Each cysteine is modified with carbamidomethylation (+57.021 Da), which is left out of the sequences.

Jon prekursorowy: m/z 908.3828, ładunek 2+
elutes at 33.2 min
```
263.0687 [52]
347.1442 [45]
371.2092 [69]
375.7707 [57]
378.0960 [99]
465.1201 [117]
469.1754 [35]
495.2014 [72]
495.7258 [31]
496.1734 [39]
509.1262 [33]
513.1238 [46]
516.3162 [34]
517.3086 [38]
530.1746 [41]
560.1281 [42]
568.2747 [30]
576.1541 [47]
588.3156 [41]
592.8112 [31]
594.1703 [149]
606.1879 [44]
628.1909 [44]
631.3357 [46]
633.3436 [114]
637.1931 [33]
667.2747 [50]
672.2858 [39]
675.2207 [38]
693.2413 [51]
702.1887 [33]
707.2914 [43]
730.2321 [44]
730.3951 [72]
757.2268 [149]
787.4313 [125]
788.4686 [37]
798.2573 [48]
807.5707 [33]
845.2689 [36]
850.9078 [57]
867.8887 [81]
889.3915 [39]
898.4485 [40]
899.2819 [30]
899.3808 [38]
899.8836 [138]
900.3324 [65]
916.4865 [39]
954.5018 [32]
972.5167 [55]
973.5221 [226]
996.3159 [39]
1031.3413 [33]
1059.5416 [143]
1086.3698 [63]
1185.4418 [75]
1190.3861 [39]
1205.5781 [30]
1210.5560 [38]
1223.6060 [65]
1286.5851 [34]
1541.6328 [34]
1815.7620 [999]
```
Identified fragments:
precursor	1815.7620
b6	757.2268
b5	594.1703
y10	1059.5416
precursor-NH3²⁺	899.8836
y7	787.4313
b4	465.1201
b3	378.0960
b11	1185.4418
y6	730.3951
b10	1086.3698
y9	972.5167
b2	263.0687
b5-H2O	576.1541
y5	631.3357
b5-CH4SO	530.1746
y8-NH3	898.4485
precursor-H2O²⁺	899.3808
b14	1541.6328
y4	516.3162
y9-H2O	954.5018
y11-NH3	1205.5781
Putative peptide: DM(+15.99)DSEYSGQGVDQLQK
Estimated probability: 99%
Formula: C73H114N20O32S
Calculated monoisotopic mass: 1814.7629 Da
Error: -6.5 ppm
Cleavages seen: 11 of 15
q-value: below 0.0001

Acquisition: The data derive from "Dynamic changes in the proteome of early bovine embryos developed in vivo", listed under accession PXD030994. Biological source: Bos taurus. The study follows proteome changes across preimplantation development of bovine embryos produced in vivo in superovulated, inseminated donor cows. Pools of embryos at successive stages (8-12 cell, morula, compact morula, blastocyst in these runs) were compared by label-free spectral counting, with pairwise comparisons between consecutive stages. Embryo pools lysed, reduced, alkylated and Trypsin/LysC digested with PreOmics iST kit; one embryo-equivalent (~300 ng) on Aurora C18 nanoLC column, 120 min gradient, timsTOF Pro DDA-PASEF; spectral counting quantification. Sample conditions: strain: Holstein (donor dams); material: pooled embryos; setting: developed in vivo; time: blastocyst. The protease here was trypsin. The mass spectrometer was timsTOF Pro.